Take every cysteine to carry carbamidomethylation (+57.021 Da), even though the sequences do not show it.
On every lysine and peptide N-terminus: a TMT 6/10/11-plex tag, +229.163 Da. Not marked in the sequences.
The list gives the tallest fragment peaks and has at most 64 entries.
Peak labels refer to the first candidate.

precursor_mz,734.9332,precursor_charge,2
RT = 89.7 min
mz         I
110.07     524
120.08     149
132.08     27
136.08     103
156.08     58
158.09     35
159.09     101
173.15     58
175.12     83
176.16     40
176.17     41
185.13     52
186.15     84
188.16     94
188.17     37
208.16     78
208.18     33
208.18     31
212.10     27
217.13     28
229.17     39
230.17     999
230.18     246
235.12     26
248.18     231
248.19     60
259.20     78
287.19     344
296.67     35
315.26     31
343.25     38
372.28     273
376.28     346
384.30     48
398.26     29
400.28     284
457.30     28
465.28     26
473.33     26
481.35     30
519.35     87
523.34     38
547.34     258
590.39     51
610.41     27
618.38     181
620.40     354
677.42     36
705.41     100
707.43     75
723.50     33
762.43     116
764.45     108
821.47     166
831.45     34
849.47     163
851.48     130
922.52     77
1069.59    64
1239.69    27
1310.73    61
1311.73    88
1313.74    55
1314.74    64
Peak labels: {"376.28": "y1 +K", "523.34": "y2 +F", "620.40": "y3 +P", "707.43": "y4 +S", "764.45": "y5 +G", "851.48": "y6 +S", "922.52": "y7 +A", "1069.59": "y8 +F", "287.19": "b1 +G", "400.28": "b2 +I", "547.34": "b3 +F", "618.38": "b4 +A", "705.41": "b5 +S", "762.43": "b6 +G", "849.47": "b7 +S", "831.45": "b7-H2O", "259.20": "a1", "372.28": "a2", "519.35": "a3", "590.39": "a4", "677.42": "a5", "821.47": "a7", "120.08": "Imm-F", "230.17": "tag ion"}
Candidate: GIFASGSPFK (prob. 0.99)
PTMs: only the fixed ones
Calculated monoisotopic mass: 1467.8491 Da
Share of listed intensity explained: 62%
From protein: NADP-dependent malic enzyme, mitochondrial (ME3, Q16798)

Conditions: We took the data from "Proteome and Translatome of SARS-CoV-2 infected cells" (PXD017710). Source species: Homo sapiens. Sample conditions: run type: fraction series; material: cells; fraction: 8. Digested with trypsin. The fragmentation method was HCD, and the measurements were made on Q Exactive HF.